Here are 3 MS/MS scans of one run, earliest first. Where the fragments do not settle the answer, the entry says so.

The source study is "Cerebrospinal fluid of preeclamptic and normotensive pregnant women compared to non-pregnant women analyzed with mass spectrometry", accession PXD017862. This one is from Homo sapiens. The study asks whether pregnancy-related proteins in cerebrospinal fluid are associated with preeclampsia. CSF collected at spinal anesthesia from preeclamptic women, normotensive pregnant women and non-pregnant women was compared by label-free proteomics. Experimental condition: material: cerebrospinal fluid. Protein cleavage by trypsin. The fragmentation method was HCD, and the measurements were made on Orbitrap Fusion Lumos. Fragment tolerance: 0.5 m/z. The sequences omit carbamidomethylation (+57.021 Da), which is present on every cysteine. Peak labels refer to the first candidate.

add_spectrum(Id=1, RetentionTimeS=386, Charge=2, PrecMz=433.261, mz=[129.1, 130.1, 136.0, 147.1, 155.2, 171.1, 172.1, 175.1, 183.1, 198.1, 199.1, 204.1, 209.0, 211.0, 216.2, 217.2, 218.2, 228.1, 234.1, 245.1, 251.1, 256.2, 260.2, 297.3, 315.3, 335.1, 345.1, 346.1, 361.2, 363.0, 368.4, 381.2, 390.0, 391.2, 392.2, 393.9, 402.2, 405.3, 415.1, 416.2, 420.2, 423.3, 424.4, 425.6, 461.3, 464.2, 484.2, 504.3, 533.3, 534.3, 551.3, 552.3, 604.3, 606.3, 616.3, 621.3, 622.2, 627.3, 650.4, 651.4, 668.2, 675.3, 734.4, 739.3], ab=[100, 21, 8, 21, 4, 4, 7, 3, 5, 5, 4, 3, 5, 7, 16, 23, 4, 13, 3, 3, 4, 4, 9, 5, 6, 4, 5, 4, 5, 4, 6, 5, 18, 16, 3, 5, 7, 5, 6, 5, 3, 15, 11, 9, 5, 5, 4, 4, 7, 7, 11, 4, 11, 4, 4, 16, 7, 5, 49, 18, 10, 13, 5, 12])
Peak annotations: 147.1 y1, 260.2 y2, 423.3 y3, 551.3 y4, 650.4 y5, 390.0 y6 2+, 216.2 b2, 315.3 b3, 606.3 b5, 129.1 y1-H2O, 405.3 y3-H2O, 534.3 y4-NH3, 198.1 b2-H2O, 297.3 b3-H2O, 136.0 immonium Y, 552.3 y4 M+1, 651.4 y5 M+1
Ranking:
- SKVQYLK (99%)
PTMs: none | Formula: C40H68N10O11 | Backbone bonds with an ion: 6 of 6 | Protein's organism: Homo sapiens

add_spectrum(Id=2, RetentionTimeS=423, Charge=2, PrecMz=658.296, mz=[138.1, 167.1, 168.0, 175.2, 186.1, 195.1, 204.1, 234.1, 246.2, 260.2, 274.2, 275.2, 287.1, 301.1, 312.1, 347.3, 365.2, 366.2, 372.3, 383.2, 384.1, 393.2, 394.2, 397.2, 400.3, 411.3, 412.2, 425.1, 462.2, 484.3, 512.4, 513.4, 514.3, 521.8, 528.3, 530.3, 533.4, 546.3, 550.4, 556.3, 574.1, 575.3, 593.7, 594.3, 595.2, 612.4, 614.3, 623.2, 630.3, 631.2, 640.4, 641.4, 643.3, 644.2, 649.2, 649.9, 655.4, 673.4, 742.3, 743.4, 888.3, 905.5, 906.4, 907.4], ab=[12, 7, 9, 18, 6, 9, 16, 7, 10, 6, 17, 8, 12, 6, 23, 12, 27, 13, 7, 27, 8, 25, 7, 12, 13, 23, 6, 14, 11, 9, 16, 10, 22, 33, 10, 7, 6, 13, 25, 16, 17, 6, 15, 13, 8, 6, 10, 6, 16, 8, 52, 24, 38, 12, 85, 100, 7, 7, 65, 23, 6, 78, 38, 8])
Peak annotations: 175.2 y1, 246.2 y2, 383.2 y3, 514.3 y4, 643.3 y5, 742.3 y6, 905.5 y7, 521.8 y8 2+, 550.4 y9 2+, 274.2 b3, 411.3 b4, 574.1 b5, 673.4 b6, 365.2 y3-H2O, 888.3 y7-NH3, 393.2 b4-H2O, 556.3 b5-H2O, 655.4 b6-H2O, 649.2 precursor-H2O 2+, 384.1 y3 M+1, 412.2 b4 M+1, 644.2 y5 M+1, 743.4 y6 M+1, 906.4 y7 M+1
Ranking:
- ESGHYVEMHAR (99%)
PTMs: none | Formula: C55H82N18O18S | Backbone bonds with an ion: 9 of 10 | Protein's organism: Homo sapiens

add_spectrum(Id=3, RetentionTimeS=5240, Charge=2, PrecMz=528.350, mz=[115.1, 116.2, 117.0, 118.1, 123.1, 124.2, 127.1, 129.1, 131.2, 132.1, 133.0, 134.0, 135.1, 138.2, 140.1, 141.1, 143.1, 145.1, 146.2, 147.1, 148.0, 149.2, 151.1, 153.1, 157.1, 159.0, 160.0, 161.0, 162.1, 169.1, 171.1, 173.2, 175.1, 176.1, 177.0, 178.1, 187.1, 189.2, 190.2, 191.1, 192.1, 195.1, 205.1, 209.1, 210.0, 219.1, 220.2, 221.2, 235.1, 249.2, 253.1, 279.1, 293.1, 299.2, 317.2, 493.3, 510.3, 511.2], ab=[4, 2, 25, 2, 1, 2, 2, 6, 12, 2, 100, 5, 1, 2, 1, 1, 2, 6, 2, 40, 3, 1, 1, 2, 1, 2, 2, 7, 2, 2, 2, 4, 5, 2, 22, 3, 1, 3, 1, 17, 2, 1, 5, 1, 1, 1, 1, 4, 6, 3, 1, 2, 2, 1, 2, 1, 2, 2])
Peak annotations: -
Ranking: no confident match